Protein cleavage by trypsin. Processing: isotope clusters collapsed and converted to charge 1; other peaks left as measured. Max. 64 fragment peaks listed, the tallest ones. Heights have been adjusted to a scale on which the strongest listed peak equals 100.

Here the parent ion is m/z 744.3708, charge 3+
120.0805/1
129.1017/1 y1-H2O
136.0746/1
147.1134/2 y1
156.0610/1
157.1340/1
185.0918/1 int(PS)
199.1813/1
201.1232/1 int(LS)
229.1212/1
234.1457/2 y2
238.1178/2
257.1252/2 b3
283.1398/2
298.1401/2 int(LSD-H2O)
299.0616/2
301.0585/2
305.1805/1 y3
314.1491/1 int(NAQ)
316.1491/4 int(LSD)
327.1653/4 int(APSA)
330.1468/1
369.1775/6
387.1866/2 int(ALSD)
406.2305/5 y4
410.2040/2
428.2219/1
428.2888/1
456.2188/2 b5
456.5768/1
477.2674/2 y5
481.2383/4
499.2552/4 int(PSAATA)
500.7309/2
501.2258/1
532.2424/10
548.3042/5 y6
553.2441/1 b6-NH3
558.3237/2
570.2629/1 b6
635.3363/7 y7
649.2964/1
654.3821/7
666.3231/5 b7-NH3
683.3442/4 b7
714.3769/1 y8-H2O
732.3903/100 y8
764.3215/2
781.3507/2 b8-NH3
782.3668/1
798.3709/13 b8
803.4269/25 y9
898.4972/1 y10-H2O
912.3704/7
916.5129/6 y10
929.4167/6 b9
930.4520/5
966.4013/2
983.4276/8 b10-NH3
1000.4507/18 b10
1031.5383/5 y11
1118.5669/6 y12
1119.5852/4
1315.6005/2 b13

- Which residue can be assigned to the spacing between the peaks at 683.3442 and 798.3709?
  Gap 115.0267: aspartate (D), residue mass 115.0269.

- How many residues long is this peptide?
  The peptide has 23 residues.

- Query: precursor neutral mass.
  2230.091 Da, from (m/z − 1.00728) × 3.

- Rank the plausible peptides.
  AANAQNLDMALSDLAPSAATASK
P(correct): 0.99

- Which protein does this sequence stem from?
  Nucleoprotein TPR (LOC113495827, A0A7E5VQQ7, Trichoplusia ni), residues 371 to 393.

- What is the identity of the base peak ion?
  Peak m/z 732.3903 -> y8: the last 8 residues (PSAATASK), charge 1+.

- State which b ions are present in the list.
  b3, b5, b6, b7, b8, b9, b10 and b13.